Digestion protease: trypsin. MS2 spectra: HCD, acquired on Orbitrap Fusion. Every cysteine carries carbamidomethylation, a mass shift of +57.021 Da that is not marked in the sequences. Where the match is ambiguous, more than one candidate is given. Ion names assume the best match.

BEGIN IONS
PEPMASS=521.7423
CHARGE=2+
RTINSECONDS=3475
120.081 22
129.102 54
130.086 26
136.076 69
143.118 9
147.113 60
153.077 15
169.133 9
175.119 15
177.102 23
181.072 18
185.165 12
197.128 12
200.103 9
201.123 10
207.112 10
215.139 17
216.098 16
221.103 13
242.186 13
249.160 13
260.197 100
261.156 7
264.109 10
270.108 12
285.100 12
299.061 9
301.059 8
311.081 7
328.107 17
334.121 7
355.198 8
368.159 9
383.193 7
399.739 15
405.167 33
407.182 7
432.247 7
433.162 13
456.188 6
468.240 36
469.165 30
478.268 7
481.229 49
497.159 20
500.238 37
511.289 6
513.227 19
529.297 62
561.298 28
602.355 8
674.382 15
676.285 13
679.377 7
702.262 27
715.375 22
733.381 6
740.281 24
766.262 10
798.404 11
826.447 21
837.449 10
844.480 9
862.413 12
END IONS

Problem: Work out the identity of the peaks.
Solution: 147.113 [y1 +K] | 260.197 [y2 +I] | 432.247 [y4 +GD] | 529.297 [y5 +P] | 715.375 [y6 +W] | 862.413 [y7 +M(ox)] | 181.072 [b1 +(carb)-H] | 328.107 [b2 +M(ox)] | 129.102 [y1-18] | 130.086 [y1-17] | 242.186 [y2-18] | 511.289 [y5-18] | 264.109 [b2-64] | 153.077 [a1] | 513.227 [prec-17(2+)] | 270.108 [int PGD] | 383.193 [int PGDI] | 456.188 [int WPGD]

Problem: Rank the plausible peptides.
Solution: (carb)-HM(ox)WPGDIK, very likely, 90%

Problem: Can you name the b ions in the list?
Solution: b1 and b2.